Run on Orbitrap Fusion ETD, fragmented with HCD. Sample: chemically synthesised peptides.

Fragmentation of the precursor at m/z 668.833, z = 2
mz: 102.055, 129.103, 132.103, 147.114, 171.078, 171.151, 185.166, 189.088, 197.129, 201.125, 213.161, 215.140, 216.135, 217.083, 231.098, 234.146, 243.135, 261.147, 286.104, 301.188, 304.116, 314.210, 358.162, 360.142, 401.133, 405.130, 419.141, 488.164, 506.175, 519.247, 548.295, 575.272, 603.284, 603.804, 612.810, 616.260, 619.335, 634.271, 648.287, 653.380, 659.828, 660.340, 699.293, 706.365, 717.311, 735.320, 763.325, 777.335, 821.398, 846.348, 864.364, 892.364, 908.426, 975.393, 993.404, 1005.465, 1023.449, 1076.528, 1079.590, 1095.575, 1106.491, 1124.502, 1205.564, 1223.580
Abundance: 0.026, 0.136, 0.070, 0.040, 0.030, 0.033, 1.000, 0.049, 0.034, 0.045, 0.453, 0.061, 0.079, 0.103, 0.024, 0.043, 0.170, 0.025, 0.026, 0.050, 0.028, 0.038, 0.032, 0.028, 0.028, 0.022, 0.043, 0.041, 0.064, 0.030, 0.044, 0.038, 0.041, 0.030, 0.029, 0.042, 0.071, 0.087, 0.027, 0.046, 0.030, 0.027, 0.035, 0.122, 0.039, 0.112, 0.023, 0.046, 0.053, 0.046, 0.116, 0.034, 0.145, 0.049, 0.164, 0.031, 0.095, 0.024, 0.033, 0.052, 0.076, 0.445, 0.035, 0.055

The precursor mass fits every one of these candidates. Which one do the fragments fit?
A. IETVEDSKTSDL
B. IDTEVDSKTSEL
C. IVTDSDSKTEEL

Candidate C, IVTDSDSKTEEL.

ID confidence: 99%
Ion assignments: 132.103 y1; 261.147 y2; 619.335 y5; 706.365 y6; 821.398 y7; 908.426 y8; 1023.449 y9; 1124.502 y10; 1223.580 y11; 213.161 b2; 314.210 b3; 1076.528 b10; 1205.564 b11; 603.284 b11++; 243.135 y2-H2O; 1106.491 y10-H2O; 185.166 a2; 659.828 precursor-H2O++; 189.088 internal-TD-CO; 201.125 internal-VT; 216.135 internal-SK; 217.083 internal-TD; 231.098 internal-TE; 286.104 internal-TDS-H2O; 304.116 internal-TDS; 360.142 internal-TEE; 405.130 internal-DSDS; 419.141 internal-TDSD; 102.055 immonium E; 660.340 precursor-H2O++ isotope